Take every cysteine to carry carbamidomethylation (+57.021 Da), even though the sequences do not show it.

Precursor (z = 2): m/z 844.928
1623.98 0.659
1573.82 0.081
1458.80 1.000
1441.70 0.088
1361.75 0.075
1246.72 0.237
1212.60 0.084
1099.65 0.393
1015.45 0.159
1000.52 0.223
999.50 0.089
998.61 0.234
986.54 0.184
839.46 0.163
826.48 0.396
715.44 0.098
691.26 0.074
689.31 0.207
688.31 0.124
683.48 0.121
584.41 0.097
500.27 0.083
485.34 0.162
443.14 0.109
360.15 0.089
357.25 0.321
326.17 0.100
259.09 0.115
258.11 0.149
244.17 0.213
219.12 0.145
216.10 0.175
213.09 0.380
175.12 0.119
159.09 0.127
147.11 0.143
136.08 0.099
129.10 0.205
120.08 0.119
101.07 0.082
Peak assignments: 1458.80 (y12), 1099.65 (y9), 213.09 (int DP), 357.25 (y3), 1246.72 (y10), 129.10 (y1-H2O), 485.34 (y4), 147.11 (y1), 159.09 (immonium W), 683.48 (y6), 120.08 (immonium F), 443.14 (b4), 584.41 (y5), 360.15 (int PDF), 1573.82 (y13), 1361.75 (y11), 691.26 (b6)
Peptide: DDPDFTWEVVKPLK
Match confidence: 0.99
Mods: none | Backbone bonds with an ion: 11 of 13 | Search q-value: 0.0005 | Observed mass: 1687.841 Da

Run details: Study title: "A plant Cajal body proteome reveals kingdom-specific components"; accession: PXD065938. Organism(s): Nicotiana benthamiana. Enzyme: trypsin. Fragments with a clear isotope pattern were recalculated as singly charged ions.